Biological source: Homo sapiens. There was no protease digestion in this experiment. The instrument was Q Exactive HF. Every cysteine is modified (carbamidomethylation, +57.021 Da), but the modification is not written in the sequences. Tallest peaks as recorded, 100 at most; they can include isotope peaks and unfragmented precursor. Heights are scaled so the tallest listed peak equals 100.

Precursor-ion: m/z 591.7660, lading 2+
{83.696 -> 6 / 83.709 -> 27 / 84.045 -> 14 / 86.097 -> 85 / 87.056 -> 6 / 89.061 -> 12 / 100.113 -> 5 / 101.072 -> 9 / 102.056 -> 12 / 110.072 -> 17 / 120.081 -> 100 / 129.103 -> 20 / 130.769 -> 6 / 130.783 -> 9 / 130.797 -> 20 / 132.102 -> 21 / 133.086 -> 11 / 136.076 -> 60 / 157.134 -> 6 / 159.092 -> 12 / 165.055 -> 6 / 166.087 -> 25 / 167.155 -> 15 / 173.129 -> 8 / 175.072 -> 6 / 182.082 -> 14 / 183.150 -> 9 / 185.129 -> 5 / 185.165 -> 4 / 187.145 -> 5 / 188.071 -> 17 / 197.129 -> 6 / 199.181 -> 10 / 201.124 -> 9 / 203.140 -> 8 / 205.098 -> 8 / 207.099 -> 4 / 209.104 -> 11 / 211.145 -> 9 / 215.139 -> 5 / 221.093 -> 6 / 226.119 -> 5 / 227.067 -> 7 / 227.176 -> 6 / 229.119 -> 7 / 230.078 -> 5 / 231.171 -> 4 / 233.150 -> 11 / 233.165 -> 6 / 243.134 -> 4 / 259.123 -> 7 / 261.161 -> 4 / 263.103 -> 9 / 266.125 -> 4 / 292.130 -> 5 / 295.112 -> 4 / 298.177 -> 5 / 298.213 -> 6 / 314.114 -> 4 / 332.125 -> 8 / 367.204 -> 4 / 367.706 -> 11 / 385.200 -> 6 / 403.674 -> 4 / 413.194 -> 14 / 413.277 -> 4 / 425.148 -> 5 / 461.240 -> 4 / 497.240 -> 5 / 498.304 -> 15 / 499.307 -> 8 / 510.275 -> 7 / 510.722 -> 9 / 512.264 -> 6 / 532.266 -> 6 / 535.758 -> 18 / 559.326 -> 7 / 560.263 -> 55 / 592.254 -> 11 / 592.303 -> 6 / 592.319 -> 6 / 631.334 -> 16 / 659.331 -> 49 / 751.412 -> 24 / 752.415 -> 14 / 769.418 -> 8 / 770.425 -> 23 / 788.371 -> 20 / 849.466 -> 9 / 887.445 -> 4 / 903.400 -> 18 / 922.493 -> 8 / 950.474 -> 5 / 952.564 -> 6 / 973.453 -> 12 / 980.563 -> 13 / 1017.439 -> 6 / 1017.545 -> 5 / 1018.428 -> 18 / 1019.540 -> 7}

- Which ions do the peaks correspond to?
  166.09 -> y1 +F; 209.10 -> b2 +HA; 266.13 -> b3 +G; 413.19 -> b4 +F; 560.26 -> b5 +F; 659.33 -> b6 +V; 788.37 -> b7 +E; 903.40 -> b8 +D; 1017.44 -> b9 +N; 263.10 -> y2-NH3; 385.20 -> a4; 532.27 -> a5; 631.33 -> a6; 84.05 -> E-H2O immonium; 87.06 -> N immonium; 102.06 -> E immonium; 110.07 -> H immonium; 120.08 -> F immonium

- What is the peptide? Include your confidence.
  HAGFFVEDNF (prob. 99%)